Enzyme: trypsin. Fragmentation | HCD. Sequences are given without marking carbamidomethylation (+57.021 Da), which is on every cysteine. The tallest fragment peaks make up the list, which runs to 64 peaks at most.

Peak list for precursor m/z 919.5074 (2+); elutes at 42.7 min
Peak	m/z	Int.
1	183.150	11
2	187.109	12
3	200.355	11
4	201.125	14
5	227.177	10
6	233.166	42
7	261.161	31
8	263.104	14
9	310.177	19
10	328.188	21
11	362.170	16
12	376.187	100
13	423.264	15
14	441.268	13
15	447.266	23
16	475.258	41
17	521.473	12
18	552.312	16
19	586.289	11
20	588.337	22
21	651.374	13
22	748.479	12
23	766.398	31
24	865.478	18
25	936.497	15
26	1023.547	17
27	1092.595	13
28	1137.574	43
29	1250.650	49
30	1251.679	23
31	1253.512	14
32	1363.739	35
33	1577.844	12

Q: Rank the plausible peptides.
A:
1. LFDVIINSAVDVEIYK, near certain, 99%

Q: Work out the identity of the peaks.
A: internal II = 227.177, a2 = 233.166, b2 = 261.161, internal FD = 263.104, y2 = 310.177, internal DVI = 328.188, internal FDV = 362.170, b3 = 376.187, y3 = 423.264, internal DVII = 441.268, b4 = 475.258, y4 = 552.312, b5 = 588.337, y5 = 651.374, y6 = 766.398, y7 = 865.478, y8 = 936.497, y9 = 1023.547, y10 = 1137.574, y11 = 1250.650, y12 = 1363.739, y14 = 1577.844

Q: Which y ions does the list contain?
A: y2, y3, y4, y5, y6, y7, y8, y9, y10, y11, y12 and y14.

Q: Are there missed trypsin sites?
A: Missed cleavages: none.

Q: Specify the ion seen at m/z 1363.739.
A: m/z 1363.739: y12, the last 12 residues (IINSAVDVEIYK), charge 1+.